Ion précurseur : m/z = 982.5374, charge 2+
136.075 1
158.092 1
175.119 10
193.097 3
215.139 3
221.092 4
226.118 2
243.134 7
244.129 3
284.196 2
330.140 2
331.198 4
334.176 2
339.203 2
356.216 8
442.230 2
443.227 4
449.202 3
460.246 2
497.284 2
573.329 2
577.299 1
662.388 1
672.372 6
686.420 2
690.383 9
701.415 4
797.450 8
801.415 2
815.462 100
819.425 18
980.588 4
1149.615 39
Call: VIYINSPLPRKQMTM[Oxidation]R isolated at M+1 (0.35)
Measured neutral mass: 1963.060 Da (M+1 peak)
Assignments: {"imm(Y)": 136.075, "y(1)-NH3": 158.092, "y(1)": 175.119, "a(6)": 662.388, "b(6)-H2O": 672.372, "b(6)": 690.383}

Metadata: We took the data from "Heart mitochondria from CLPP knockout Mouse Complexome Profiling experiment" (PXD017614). The sample was prepared from Mus musculus. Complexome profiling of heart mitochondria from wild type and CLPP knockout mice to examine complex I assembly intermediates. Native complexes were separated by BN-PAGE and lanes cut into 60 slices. Conditions of this sample: material: heart mitochondria; extract: digitonin, BN-PAGE gel slices. Proteolysis: trypsin. For these measurements the instrument was Q Exactive. Fragment m/z values are singly charged equivalents where a charge could be assigned, and as recorded otherwise.